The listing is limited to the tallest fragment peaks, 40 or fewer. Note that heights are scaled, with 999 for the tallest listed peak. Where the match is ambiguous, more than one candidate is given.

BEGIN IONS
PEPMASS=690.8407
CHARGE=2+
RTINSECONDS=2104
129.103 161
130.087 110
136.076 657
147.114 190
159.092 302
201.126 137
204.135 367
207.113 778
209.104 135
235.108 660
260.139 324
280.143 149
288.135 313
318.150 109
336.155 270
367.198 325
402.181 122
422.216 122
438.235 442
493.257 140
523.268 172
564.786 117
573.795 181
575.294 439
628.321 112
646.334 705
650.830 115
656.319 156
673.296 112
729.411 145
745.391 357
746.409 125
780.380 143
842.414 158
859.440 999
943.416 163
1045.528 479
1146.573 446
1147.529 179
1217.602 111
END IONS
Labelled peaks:
y1 +K 147.114
y2 +G 204.135
y3 +Y 367.198
y4 +A 438.235
y5 +H 575.294
y6 +A 646.334
y7 +V 745.391
y8 +N 859.440
y9 +W 1045.528
y9^2 523.268
y10 +T 1146.573
y10^2 573.795
y11 +A 1217.602
b2 +YA 235.108
b3 +T 336.155
y1-18 129.103
y1-17 130.087
y8-17 842.414
y10-18^2 564.786
b3-18 318.150
a2 207.113
int AH 209.104
int TW-28 260.139
int TW 288.135
int TWN 402.181
int NVAH 422.216
immonium Y 136.076
immonium W 159.092
Plausible peptides:
  YATWNVAHAYGK, 99%
Modified residues: none | Error: +3.3 ppm | Explained intensity: 85% | Cleavages seen: 11 of 11 | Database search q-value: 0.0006 | Observed mass: 1379.667 Da

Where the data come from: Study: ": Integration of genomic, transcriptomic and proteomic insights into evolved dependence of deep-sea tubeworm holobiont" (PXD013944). The enzyme used for digestion was trypsin. Acquired on LTQ Orbitrap.